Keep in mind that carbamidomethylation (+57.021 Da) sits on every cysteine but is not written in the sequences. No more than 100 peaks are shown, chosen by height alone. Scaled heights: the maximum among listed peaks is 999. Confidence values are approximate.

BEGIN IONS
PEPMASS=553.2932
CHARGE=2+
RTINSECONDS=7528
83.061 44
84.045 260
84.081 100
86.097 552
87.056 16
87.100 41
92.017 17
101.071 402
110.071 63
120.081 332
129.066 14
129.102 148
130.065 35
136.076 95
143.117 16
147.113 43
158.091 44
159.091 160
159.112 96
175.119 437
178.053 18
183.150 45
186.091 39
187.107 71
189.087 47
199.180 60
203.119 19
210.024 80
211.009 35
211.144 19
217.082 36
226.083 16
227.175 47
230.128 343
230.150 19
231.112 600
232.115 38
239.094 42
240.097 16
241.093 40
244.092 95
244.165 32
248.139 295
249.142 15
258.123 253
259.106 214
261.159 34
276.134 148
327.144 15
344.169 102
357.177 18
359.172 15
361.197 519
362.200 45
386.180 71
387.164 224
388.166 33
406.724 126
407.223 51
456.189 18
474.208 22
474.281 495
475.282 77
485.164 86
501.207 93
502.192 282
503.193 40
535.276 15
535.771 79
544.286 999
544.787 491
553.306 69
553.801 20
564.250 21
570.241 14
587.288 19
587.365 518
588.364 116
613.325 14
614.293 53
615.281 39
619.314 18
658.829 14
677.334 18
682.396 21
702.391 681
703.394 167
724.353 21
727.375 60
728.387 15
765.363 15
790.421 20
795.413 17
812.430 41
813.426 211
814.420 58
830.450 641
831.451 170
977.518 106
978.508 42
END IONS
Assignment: QFQDLLWR
Certainty: 0.99
Could also be: none found
Modified residues: none
Calculated mass: 1104.5716 Da
Precursor mass error: +0.2 ppm
Cleavages seen: 7 of 7
Organism: Drosophila melanogaster
Explained peaks:
y1	175.119
y2	361.197
y3	474.281
y4	587.365
y5	702.391
y6	830.450
y7	977.518
b2	276.134
y1-NH3	158.091
y2-NH3	344.169
y6-NH3	813.426
y6-H2O++	406.724
b2-H2O	258.123
b2-NH3	259.106
b3-H2O	386.180
b3-NH3	387.164
b4-H2O	501.207
b4-NH3	502.192
b5-H2O	614.293
b5-NH3	615.281
b6-H2O	727.375
a1	101.071
a2	248.139
precursor-H2O++	544.286
int(LL-CO)	199.180
int(LL)	227.175
int(QD)	244.092
int(QDL)	357.177
Imm-Q-NH3	84.045
Imm-L/I	86.097
Imm-F	120.081
Imm-W	159.091
Imm-L/I isotope	87.100
a2 isotope	249.142
y2 isotope	362.200
b3-NH3 isotope	388.166
y6-H2O++ isotope	407.223
y3 isotope	475.282
b4-NH3 isotope	503.193
precursor-H2O++ isotope	544.787
y4 isotope	588.364
y5 isotope	703.394
y6 isotope	831.451

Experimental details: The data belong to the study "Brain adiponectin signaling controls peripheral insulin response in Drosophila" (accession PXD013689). Organism(s): Drosophila melanogaster. Experimental condition: material: whole larvae lysate; extract: anti-Myc immunoprecipitation. Proteins were proteolysed with trypsin. Data were collected on Q Exactive.